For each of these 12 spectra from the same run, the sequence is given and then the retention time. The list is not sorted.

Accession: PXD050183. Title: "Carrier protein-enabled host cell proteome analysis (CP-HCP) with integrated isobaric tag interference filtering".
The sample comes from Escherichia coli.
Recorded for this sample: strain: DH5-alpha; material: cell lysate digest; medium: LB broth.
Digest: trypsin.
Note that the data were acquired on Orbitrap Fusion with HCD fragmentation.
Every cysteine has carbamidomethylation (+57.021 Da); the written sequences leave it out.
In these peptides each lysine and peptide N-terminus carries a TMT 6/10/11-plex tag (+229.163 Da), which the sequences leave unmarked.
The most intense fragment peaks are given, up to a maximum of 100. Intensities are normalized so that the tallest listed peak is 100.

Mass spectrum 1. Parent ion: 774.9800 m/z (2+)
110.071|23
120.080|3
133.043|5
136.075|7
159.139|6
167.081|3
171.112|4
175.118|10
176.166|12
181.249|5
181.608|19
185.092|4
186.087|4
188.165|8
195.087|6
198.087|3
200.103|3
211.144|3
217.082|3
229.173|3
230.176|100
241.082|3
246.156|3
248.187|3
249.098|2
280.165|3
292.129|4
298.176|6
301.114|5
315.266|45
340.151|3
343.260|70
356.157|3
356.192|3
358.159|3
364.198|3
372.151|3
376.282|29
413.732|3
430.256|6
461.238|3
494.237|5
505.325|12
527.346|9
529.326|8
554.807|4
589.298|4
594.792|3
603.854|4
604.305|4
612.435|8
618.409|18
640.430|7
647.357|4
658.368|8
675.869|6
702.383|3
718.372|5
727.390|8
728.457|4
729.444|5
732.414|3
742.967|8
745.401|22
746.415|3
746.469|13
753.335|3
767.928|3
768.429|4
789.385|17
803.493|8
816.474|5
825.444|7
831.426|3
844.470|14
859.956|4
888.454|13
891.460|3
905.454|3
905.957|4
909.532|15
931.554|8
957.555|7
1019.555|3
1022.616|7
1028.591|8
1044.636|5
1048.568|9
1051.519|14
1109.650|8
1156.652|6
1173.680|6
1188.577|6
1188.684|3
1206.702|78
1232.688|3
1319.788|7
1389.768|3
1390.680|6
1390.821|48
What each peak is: 376.282 y1, 505.325 y2, 618.409 y3, 746.469 y4, 909.532 y5, 1022.616 y6, 1109.650 y7, 1206.702 y8, 603.854 y8++, 343.260 b1, 527.346 b3, 640.430 b4, 803.493 b5, 931.554 b6, 1044.636 b7, 1173.680 b8, 728.457 y4-H2O, 729.444 y4-NH3, 1188.684 y8-H2O, 1156.652 b8-NH3, 315.266 a1, 612.435 a4, 298.176 int. PSL, 136.075 imm(Y)
Ranked matches: {"LPSLYQLEK": "99%"}
Recorded at 82.5 min

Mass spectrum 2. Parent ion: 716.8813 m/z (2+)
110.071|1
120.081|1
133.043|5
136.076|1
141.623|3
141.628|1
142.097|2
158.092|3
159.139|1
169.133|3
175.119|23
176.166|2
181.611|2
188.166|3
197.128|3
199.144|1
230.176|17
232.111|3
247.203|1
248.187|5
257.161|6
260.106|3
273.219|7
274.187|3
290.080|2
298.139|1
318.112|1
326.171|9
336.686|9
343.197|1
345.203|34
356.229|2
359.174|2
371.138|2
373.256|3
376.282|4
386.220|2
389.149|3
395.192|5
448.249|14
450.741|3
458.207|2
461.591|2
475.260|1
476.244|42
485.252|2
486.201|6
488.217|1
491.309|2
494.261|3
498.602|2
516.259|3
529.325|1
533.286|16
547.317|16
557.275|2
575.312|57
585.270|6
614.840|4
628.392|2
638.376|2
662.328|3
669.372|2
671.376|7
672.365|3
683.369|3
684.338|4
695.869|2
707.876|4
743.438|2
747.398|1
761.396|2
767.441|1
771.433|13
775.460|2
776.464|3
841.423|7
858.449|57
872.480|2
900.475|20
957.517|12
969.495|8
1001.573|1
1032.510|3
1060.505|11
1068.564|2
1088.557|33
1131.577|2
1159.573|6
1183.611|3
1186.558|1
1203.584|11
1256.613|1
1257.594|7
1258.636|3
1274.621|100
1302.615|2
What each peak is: 175.119 y1, 274.187 y2, 373.256 y3, 533.286 y4, 662.328 y5, 761.396 y6, 858.449 y7, 957.517 y8, 1088.557 y9, 575.312 b3, 672.365 b4, 771.433 b5, 900.475 b6, 1060.505 b7, 1159.573 b8, 1258.636 b9, 158.092 y1-NH3, 257.161 y2-NH3, 356.229 y3-NH3, 516.259 y4-NH3, 841.423 y7-NH3, 547.317 a3, 872.480 a6, 1032.510 a7, 1131.577 a8, 707.876 parent-H2O++, 169.133 int. VP-CO, 197.128 int. VP, 199.144 int. VV, 232.111 int. CV-CO, 260.106 int. CV, 290.080 int. EC, 326.171 int. PVE, 359.174 int. CVV, 371.138 int. VEC-H2O, 389.149 int. VEC, 486.201 int. PVEC, 488.217 int. VECV, 585.270 int. PVECV, 684.338 int. PVECVV, 133.043 imm(C(cam))
Ranked matches: {"DMVPVECVVR": "99%"}
Recorded at 25.2 min

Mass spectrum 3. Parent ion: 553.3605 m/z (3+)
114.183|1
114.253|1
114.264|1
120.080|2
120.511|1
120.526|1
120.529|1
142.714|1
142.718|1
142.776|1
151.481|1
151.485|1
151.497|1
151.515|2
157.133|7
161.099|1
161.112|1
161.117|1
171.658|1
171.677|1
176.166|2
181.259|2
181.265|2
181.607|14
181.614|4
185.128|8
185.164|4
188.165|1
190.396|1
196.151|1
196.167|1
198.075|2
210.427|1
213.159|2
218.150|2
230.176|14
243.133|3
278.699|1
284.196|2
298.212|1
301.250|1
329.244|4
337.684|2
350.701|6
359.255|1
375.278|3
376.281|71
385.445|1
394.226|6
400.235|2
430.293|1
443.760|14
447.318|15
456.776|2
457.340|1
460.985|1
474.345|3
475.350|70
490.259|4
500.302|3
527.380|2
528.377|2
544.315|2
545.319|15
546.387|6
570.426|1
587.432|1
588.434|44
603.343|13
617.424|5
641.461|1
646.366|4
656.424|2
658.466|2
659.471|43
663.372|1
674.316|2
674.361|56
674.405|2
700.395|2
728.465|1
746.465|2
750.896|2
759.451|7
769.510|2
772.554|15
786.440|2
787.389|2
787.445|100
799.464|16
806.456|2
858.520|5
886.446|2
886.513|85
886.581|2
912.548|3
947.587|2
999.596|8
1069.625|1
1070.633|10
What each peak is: 376.281 y1, 475.350 y2, 588.434 y3, 659.471 y4, 772.554 y5, 329.244 b1, 430.293 b2, 545.319 b3, 674.361 b4, 787.445 b5, 886.513 b6, 999.596 b7, 1070.633 b8, 359.255 y1-NH3, 457.340 y2-H2O, 570.426 y3-H2O, 641.461 y4-H2O, 656.424 y10-H2O++, 301.250 a1, 646.366 a4, 759.451 a5, 858.520 a6, 157.133 int. IA-CO, 185.128 int. IA, 185.164 int. LV-CO, 213.159 int. LV, 243.133 int. EL
Ranked matches: {"VTDELVIALVK": "99%"}
Recorded at 87.3 min

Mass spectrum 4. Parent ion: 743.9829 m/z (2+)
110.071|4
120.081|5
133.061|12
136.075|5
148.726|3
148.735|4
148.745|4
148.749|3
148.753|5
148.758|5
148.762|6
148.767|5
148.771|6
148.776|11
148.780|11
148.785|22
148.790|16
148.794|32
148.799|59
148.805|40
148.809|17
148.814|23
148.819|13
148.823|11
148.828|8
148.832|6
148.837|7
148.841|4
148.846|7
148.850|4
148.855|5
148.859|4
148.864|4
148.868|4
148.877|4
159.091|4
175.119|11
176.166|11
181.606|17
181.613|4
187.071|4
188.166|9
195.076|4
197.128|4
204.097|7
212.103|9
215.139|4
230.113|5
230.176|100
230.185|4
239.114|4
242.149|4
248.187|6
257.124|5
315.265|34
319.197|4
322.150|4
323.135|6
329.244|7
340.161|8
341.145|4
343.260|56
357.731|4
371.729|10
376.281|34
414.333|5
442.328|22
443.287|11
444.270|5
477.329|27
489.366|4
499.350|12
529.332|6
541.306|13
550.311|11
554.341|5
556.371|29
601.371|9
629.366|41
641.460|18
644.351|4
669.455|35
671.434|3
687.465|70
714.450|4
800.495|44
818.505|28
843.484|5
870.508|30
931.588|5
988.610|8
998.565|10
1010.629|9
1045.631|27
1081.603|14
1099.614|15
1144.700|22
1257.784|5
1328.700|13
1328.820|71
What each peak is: 376.281 y1, 477.329 y2, 687.465 y4, 818.505 y5, 931.588 y6, 988.610 y7, 1045.631 y8, 1144.700 y9, 343.260 b1, 442.328 b2, 499.350 b3, 556.371 b4, 669.455 b5, 800.495 b6, 1010.629 b8, 315.265 a1, 414.333 a2, 641.460 a5
Ranked matches: {"IVGGIMPITK": "99%"}
Recorded at 80.9 min

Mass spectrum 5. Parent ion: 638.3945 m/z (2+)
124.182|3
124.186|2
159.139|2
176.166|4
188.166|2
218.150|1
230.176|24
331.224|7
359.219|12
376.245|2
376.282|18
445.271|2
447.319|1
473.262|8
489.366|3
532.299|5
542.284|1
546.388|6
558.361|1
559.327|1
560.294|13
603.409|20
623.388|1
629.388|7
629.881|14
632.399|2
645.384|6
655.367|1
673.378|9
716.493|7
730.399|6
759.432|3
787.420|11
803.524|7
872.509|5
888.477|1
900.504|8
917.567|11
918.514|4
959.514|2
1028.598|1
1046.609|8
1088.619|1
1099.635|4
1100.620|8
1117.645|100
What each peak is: 376.282 y1, 489.366 y2, 546.388 y3, 603.409 y4, 716.493 y5, 803.524 y6, 917.567 y7, 359.219 b1, 473.262 b2, 560.294 b3, 673.378 b4, 730.399 b5, 787.420 b6, 900.504 b7, 542.284 b3-H2O, 655.367 b4-H2O, 331.224 a1, 445.271 a2, 532.299 a3, 645.384 a4, 759.432 a6, 872.509 a7, 629.388 parent-H2O++, 629.881 parent-NH3++
Ranked matches: {"ENSLGGIK": "99%"}
Recorded at 9.4 min

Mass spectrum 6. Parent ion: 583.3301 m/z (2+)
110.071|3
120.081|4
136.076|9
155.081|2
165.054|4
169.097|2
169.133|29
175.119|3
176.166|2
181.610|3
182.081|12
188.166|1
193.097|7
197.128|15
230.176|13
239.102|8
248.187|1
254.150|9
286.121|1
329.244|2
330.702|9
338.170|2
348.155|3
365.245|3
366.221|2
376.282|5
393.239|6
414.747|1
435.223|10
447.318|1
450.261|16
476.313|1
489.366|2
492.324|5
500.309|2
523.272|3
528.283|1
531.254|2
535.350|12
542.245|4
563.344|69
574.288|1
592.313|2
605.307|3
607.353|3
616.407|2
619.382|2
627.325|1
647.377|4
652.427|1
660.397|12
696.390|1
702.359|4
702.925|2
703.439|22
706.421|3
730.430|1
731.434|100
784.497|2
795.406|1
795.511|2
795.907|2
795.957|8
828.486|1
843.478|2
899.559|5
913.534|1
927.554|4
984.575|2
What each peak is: 182.081 y1, 239.102 y2, 338.170 y3, 435.223 y4, 393.239 b1, 450.261 b2, 563.344 b3, 660.397 b4, 731.434 b5, 828.486 b6, 927.554 b7, 984.575 b8, 365.245 a1, 535.350 a3, 703.439 a5, 899.559 a7, 169.097 int. PA, 169.133 int. PV-CO, 197.128 int. PV, 254.150 int. PVG, 136.076 imm(Y)
Ranked matches: {"YGLPAPVGY": "99%"}
Recorded at 52.5 min

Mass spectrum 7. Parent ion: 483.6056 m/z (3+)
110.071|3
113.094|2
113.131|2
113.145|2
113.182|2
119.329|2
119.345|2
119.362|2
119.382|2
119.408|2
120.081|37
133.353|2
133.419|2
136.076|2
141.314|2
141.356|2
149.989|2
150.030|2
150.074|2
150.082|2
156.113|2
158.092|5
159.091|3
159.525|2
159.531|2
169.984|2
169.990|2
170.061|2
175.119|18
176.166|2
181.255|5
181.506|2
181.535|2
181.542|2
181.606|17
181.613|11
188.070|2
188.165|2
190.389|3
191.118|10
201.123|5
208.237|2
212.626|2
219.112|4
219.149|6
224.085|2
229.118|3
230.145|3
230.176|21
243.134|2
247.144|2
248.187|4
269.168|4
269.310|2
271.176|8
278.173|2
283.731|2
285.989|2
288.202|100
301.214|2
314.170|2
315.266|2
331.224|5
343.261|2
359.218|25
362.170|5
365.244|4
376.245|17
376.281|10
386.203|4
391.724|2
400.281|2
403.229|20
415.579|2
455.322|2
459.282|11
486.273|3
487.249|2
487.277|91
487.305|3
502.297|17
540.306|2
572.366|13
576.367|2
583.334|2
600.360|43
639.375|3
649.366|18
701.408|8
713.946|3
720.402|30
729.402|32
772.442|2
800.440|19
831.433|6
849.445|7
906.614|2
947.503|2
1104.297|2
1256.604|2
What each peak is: 175.119 y1, 288.202 y2, 403.229 y3, 502.297 y4, 649.366 y5, 720.402 y6, 849.445 y7, 600.360 b3, 729.402 b4, 800.440 b5, 947.503 b6, 158.092 y1-NH3, 271.176 y2-NH3, 386.203 y3-NH3, 831.433 y7-H2O, 772.442 a5, 191.118 int. AF-CO, 201.123 int. DL-CO, 219.112 int. AF, 219.149 int. FV-CO, 229.118 int. DL, 243.134 int. LE, 247.144 int. FV, 314.170 int. LEA, 362.170 int. FVD, 120.081 imm(F)
Ranked matches: {"EQLEAFVDLR": "99%"}
Recorded at 65.3 min

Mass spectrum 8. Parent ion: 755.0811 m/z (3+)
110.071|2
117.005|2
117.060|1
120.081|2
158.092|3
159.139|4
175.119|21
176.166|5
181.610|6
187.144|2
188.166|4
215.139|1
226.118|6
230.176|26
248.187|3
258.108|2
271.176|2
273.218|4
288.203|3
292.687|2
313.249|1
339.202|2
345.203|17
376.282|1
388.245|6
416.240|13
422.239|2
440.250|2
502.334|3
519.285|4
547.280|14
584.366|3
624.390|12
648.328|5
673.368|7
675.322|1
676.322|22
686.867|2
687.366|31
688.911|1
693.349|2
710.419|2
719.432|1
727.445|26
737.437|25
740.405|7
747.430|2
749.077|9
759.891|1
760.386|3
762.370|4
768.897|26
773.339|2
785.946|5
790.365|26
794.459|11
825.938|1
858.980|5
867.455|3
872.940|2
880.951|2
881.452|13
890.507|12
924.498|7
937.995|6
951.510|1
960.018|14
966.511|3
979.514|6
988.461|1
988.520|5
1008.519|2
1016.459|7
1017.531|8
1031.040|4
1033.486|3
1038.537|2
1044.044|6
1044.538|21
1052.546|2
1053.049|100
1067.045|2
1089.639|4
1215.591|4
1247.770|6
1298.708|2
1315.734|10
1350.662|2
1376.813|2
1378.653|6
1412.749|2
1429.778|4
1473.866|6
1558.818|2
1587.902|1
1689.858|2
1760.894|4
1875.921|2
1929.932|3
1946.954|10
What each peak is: 175.119 y1, 288.203 y2, 502.334 y4, 727.445 y6, 890.507 y7, 1247.770 y8, 624.390 y8++, 1376.813 y9, 688.911 y9++, 1473.866 y10, 737.437 y10++, 1587.902 y11, 794.459 y11++, 858.980 y12++, 924.498 y13++, 960.018 y14++, 345.203 b1, 416.240 b2, 547.280 b3, 676.322 b4, 790.365 b5, 1016.459 b7, 687.366 b8++, 768.897 b9++, 881.452 b11++, 937.995 b12++, 988.520 b13++, 158.092 y1-NH3, 271.176 y2-NH3, 710.419 y6-NH3, 785.946 y11-NH3++, 951.510 y14-NH3++, 773.339 b5-NH3, 759.891 b9-H2O++, 760.386 b9-NH3++, 872.940 b11-NH3++, 979.514 b13-H2O++, 388.245 a2, 519.285 a3, 648.328 a4, 762.370 a5, 988.461 a7, 749.077 parent-H2O+++, 187.144 int. LT-CO, 215.139 int. LT, 226.118 int. PQ, 339.202 int. PQL, 440.250 int. PQLT, 584.366 int. PEK, 747.430 int. PEKY
Ranked matches: {"DAMENPEKYPQLTIR": "99%"}
Recorded at 26.2 min

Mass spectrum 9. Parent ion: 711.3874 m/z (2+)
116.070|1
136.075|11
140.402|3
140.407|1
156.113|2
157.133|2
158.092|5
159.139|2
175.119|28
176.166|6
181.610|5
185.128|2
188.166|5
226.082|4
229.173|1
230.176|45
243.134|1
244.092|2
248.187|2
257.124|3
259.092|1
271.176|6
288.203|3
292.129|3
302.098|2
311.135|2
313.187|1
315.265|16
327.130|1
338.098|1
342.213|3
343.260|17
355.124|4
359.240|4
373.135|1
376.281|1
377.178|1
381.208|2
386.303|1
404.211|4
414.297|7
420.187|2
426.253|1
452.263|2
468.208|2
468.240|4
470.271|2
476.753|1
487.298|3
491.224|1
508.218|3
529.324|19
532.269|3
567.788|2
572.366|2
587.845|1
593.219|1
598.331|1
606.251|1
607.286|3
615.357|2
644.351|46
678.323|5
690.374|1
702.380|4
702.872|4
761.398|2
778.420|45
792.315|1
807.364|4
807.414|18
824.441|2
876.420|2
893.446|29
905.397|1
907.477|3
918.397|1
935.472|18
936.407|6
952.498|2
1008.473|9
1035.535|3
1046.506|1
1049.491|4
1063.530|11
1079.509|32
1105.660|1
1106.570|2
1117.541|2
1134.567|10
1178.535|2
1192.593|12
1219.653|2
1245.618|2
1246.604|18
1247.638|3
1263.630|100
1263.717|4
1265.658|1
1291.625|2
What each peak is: 175.119 y1, 288.203 y2, 359.240 y3, 487.298 y4, 615.357 y5, 778.420 y6, 893.446 y7, 1008.473 y8, 1079.509 y9, 343.260 b1, 414.297 b2, 529.324 b3, 644.351 b4, 807.414 b5, 935.472 b6, 1063.530 b7, 1134.567 b8, 1247.638 b9, 158.092 y1-NH3, 271.176 y2-NH3, 342.213 y3-NH3, 470.271 y4-NH3, 598.331 y5-NH3, 761.398 y6-NH3, 381.208 y6-NH3++, 876.420 y7-NH3, 1046.506 b7-NH3, 1117.541 b8-NH3, 315.265 a1, 386.303 a2, 907.477 a6, 1035.535 a7, 1106.570 a8, 1219.653 a9, 702.380 parent-H2O++, 702.872 parent-NH3++, 157.133 int. AL-CO, 185.128 int. AL, 257.124 int. QQ, 292.129 int. YQ, 302.098 int. ADD, 313.187 int. QAL, 420.187 int. YQQ, 491.224 int. YQQA, 136.075 imm(Y)
Ranked matches: {"IADDYQQALR": "99%"}
Recorded at 12.2 min

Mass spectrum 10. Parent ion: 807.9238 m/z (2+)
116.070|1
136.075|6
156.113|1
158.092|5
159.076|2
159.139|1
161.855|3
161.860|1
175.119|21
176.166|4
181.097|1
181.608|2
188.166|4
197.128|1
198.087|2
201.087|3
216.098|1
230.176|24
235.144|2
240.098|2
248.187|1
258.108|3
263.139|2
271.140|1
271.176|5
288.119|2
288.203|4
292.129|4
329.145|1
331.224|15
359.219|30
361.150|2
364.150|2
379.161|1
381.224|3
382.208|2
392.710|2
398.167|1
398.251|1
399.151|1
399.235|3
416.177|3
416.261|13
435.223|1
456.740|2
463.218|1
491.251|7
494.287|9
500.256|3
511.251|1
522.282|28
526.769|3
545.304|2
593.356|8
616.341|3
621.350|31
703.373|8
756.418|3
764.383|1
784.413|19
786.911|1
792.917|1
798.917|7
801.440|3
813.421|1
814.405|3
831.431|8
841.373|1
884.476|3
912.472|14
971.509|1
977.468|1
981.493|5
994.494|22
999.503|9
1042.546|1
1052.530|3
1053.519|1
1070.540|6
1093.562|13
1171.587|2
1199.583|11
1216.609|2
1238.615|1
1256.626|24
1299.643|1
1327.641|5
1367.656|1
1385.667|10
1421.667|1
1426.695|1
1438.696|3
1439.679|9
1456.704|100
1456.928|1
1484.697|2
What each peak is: 175.119 y1, 288.203 y2, 416.261 y3, 545.304 y4, 616.341 y5, 703.373 y6, 831.431 y7, 994.494 y8, 1093.562 y9, 1256.626 y10, 522.282 b2, 621.350 b3, 784.413 b4, 912.472 b5, 999.503 b6, 1070.540 b7, 1199.583 b8, 1327.641 b9, 158.092 y1-NH3, 271.176 y2-NH3, 398.251 y3-H2O, 399.235 y3-NH3, 813.421 y7-H2O, 814.405 y7-NH3, 977.468 y8-NH3, 1238.615 y10-H2O, 981.493 b6-H2O, 1052.530 b7-H2O, 1053.519 b7-NH3, 494.287 a2, 593.356 a3, 884.476 a5, 971.509 a6, 1042.546 a7, 1171.587 a8, 1299.643 a9, 798.917 parent-H2O++, 159.076 int. SA, 198.087 int. QS-H2O, 201.087 int. AE, 216.098 int. QS, 235.144 int. YV-CO, 240.098 int. EQ-H2O, 258.108 int. EQ, 263.139 int. YV, 288.119 int. SAE, 292.129 int. YQ, 329.145 int. AEQ, 361.150 int. YQS-H2O, 379.161 int. YQS, 416.177 int. QSAE, 136.075 imm(Y)
Ranked matches: {"EYVYQSAEQLR": "99%"}
Recorded at 10.9 min

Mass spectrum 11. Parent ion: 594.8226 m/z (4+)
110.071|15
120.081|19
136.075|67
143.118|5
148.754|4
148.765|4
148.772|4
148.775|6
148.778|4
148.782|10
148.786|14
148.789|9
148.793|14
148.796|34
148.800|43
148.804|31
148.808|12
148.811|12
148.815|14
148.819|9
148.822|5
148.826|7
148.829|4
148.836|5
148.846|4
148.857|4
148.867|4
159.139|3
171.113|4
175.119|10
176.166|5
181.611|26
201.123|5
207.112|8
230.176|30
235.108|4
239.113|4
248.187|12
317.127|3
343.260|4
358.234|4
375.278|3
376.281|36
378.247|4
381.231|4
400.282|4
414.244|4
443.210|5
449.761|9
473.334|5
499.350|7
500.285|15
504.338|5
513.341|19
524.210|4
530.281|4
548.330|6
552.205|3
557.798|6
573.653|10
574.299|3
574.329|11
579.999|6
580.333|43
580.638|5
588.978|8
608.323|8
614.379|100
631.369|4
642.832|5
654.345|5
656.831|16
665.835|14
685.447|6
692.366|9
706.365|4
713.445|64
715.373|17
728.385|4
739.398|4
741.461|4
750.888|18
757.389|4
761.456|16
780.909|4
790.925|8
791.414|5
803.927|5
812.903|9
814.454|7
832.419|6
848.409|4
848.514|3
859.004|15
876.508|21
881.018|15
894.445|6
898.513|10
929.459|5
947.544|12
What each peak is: 376.281 y1, 513.341 y2, 761.456 y4, 381.231 y4++, 898.513 y5, 449.761 y5++, 500.285 y6++, 557.798 y7++, 608.323 y8++, 665.835 y9++, 715.373 y10++, 750.888 y11++, 832.419 y12++, 343.260 b1, 400.282 b2, 499.350 b3, 614.379 b4, 713.445 b5, 876.508 b6, 947.544 b7, 656.831 y9-H2O++, 706.365 y10-H2O++, 685.447 a5, 848.514 a6, 143.118 int. AV-CO, 171.113 int. AV, 207.112 int. YA-CO, 235.108 int. YA, 239.113 int. TH, 110.071 imm(H), 120.081 imm(F), 136.075 imm(Y)
Ranked matches: {"LGVDVYAVS[+27.9949]TDTHFTHK": "85%", "LGVDVYAVST[+27.9949]DTHFTHK": "5%"}
Same sequence; the site is what is uncertain.
Recorded at 58.0 min

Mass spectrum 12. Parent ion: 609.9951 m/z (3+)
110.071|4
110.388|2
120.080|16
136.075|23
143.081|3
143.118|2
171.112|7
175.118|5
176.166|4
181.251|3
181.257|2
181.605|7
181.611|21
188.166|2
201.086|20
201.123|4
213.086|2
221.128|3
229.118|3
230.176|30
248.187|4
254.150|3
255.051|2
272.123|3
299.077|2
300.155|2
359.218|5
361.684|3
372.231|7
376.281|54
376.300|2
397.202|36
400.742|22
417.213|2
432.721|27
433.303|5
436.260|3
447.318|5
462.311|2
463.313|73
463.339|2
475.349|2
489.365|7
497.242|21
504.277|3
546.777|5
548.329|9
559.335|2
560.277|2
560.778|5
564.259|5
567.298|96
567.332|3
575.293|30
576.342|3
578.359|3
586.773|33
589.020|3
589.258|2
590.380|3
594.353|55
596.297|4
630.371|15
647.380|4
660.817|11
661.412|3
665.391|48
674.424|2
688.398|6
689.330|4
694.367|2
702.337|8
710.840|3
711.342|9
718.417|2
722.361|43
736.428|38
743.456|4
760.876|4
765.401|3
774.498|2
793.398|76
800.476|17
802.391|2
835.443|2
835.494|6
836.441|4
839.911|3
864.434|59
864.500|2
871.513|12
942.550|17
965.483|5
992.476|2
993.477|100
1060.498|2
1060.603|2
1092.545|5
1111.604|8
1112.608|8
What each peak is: 376.281 y1, 463.313 y2, 594.353 y3, 665.391 y4, 736.428 y5, 835.494 y6, 359.218 b1, 575.293 b3, 722.361 b4, 793.398 b5, 864.434 b6, 993.477 b7, 1092.545 b8, 576.342 y3-H2O, 647.380 y4-H2O, 718.417 y5-H2O, 694.367 a4, 765.401 a5, 836.441 a6, 965.483 a7, 143.081 int. AA, 143.118 int. VA-CO, 171.112 int. VA, 201.086 int. AE, 201.123 int. EV-CO, 229.118 int. EV, 300.155 int. AEV, 120.080 imm(F)
Ranked matches: {"ETDFAAEVAAMSK": "99%"}
Recorded at 66.8 min